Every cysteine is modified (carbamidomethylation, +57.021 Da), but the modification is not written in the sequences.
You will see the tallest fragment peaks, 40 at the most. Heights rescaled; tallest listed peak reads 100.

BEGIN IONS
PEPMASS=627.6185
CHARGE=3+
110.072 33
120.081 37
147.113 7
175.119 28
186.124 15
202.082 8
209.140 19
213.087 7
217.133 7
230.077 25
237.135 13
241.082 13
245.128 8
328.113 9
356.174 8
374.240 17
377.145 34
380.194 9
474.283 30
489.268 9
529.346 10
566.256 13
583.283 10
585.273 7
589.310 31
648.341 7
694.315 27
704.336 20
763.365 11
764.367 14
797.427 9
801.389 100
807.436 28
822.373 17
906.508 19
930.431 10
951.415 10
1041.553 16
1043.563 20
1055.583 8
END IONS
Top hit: IEHGEQQEEPDDWLR
Match confidence: secure, 99%
Modifications: none | Cleavages seen: 10 of 14 | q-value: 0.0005
Matched peaks:
  801.39 y6
  110.07 imm(H)
  589.31 y4
  474.28 y3
  175.12 y1
  694.32 b6
  704.34 y5
  822.37 b7
  566.26 b5
  951.42 b8
  930.43 y7
  380.19 b3
  328.11 int(PDD)
  213.09 int(PD)

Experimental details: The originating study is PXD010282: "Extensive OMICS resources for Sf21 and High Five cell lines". Species in the dataset: Spodoptera frugiperda and Trichoplusia ni. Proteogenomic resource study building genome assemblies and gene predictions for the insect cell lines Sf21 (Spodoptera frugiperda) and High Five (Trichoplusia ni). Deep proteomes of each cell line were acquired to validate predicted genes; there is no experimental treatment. Sample conditions: strain: Sf21; material: cells; extract: tryptic peptides, high pH reversed-phase prefractionated; method: MaxQuant Andromeda peak list, HCD FTMS. Digestion enzyme: trypsin. These are deconvoluted peaks, so an ion of higher charge, the precursor included, can appear at its 1+ m/z.